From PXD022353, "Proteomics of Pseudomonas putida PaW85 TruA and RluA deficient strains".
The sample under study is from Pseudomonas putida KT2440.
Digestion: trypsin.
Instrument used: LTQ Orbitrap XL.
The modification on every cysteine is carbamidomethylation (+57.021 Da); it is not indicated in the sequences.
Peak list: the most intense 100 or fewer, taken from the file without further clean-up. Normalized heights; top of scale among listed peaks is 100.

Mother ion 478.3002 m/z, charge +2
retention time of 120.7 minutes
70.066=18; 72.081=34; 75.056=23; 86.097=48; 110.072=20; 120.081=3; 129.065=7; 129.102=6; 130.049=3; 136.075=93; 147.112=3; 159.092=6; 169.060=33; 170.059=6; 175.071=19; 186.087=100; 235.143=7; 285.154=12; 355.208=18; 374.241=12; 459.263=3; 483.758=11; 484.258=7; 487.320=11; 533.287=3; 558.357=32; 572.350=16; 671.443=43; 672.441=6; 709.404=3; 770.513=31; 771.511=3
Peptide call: GQVLAIGGLK
Estimated confidence: 99%
Also possible: none
Molecular formula: C43H78N12O12
Precursor mass error: -0.4 ppm
Share of listed intensity explained: 59%
Protein: Lon protease (lon-II, Q88KI8)
Neutral mass: 954.586 Da
Ions assigned: b2 186.087, Imm-L/I 86.097, y7 671.443, Imm-V 72.081, b2-NH3 169.060, y6 558.357, y8 770.513, y4 374.241, b3 285.154, y5 487.320, y7 13C 672.441, y1-H2O 129.102, y8 13C 771.511, y1 147.112